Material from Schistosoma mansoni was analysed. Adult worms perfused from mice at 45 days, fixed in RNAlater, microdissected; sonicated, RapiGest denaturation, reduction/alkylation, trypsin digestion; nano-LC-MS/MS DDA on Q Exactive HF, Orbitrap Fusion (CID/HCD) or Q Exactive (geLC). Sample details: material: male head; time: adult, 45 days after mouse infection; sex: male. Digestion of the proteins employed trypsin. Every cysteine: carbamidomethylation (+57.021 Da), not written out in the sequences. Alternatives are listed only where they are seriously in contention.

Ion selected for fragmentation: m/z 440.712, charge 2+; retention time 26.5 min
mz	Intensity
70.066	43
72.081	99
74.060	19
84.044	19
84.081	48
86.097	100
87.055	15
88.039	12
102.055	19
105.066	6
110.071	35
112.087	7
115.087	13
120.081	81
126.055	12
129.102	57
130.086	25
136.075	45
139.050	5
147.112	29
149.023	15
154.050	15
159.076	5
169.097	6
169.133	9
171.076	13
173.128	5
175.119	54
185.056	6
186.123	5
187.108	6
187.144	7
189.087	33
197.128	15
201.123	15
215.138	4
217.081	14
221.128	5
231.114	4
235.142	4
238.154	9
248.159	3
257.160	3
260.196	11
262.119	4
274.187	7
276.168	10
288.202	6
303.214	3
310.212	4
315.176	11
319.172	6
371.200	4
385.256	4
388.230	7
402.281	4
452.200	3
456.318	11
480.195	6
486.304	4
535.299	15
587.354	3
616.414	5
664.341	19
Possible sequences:
  SEEFNVR	99%
Calculated mass: 879.4086 Da
Matched intensity: 36%
Cleavages seen: 5 of 6
From protein: Choline transporter-like protein (A0A5K4F551)
Species: Schistosoma mansoni
Measured neutral mass: 879.409 Da
Fragment annotation: immonium V = 72.081 | immonium F = 120.081 | y1 = 175.119 | a2 = 189.087 | immonium E = 102.055 | y5 = 664.341 | immonium E-H2O = 84.044 | y4 = 535.299 | immonium N = 87.055 | b2 = 217.081 | immonium R-NH3 = 112.087 | y3 = 388.230 | y2 = 274.187 | y3-NH3 = 371.200 | y2-NH3 = 257.160